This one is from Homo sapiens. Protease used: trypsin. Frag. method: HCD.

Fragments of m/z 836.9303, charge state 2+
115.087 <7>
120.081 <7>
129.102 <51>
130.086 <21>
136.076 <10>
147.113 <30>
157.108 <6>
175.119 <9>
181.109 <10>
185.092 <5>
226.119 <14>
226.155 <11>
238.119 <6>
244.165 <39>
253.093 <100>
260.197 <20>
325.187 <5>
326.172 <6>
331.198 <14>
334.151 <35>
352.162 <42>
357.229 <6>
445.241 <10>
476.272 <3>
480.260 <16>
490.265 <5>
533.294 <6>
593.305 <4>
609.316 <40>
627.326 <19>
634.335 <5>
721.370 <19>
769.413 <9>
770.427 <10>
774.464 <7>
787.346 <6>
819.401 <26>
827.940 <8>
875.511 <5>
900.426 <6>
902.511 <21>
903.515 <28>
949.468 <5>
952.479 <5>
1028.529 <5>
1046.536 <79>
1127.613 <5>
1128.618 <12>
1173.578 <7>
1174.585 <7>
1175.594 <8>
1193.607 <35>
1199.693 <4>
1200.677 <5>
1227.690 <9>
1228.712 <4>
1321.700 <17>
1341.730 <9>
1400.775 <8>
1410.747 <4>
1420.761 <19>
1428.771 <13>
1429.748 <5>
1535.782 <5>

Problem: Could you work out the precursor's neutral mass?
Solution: In daltons, 1671.846, from (m/z − 1.00728) × 2.

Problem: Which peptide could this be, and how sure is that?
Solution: HDVKFPLDSTGSELK (0.99)

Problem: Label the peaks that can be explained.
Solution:
y1	147.11
y2	260.20
y4	476.27
y5	533.29
y6	634.34
y7	721.37
y10	1046.54
y11	1193.61
y12	1321.70
y13	1420.76
y14	1535.78
b2	253.09
b3	352.16
b4	480.26
b5	627.33
y1-H2O	129.10
y1-NH3	130.09
y10-H2O	1028.53
y11-H2O	1175.59
b3-H2O	334.15
b5-H2O	609.32
internal-PLD	326.17
internal-DVKF	490.27
Imm-F	120.08

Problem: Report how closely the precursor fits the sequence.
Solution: Using the theoretical m/z of 836.9307, one obtains an error of -0.5 ppm.

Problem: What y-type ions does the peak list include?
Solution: y1, y2, y4, y5, y6, y7, y10, y11, y12, y13 and y14.